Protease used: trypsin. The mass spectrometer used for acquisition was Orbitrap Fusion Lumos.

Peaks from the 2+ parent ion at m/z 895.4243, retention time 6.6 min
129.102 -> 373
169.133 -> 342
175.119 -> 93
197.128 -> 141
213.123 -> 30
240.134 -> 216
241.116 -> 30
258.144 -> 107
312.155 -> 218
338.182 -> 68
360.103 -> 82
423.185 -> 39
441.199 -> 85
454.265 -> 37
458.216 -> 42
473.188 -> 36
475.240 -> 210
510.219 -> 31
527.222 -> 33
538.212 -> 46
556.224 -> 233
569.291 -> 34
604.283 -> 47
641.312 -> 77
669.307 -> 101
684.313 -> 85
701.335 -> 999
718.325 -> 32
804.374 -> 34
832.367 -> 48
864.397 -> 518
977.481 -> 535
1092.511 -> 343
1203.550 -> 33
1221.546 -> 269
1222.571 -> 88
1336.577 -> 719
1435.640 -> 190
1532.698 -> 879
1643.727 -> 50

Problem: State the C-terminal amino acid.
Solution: Residue: arginine (R).

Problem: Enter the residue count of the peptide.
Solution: It has 14 residues.

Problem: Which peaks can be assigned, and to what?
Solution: 175.119 y1, 338.182 y2, 475.240 y3, 604.283 y4, 701.335 y5, 864.397 y6, 977.481 y7, 1092.511 y8, 1221.546 y9, 1336.577 y10, 1435.640 y11, 718.325 y11++, 1532.698 y12, 258.144 b2, 454.265 b4, 569.291 b5, 458.216 y3-NH3, 684.313 y5-NH3, 1203.550 y9-H2O, 1643.727 y13-H2O, 240.134 b2-H2O, 241.116 b2-NH3, 169.133 int(PV-CO), 197.128 int(PV), 312.155 int(PVD), 360.103 int(DED), 441.199 int(EPVD), 473.188 int(DEDL), 527.222 int(YPEH), 556.224 int(PVDED), 669.307 int(PVDEDL)

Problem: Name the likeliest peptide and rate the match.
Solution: KEPVDEDLYPEHYR
Confidence: high, 99%

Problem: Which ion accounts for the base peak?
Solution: m/z 701.335: y5, the last 5 residues (PEHYR), charge 1+.

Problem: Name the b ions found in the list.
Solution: b2, b4 and b5.

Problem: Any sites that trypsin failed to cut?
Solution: After K1; 1 in total.

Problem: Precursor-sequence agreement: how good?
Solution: Error in ppm: +1.2 (calculated m/z 895.4232).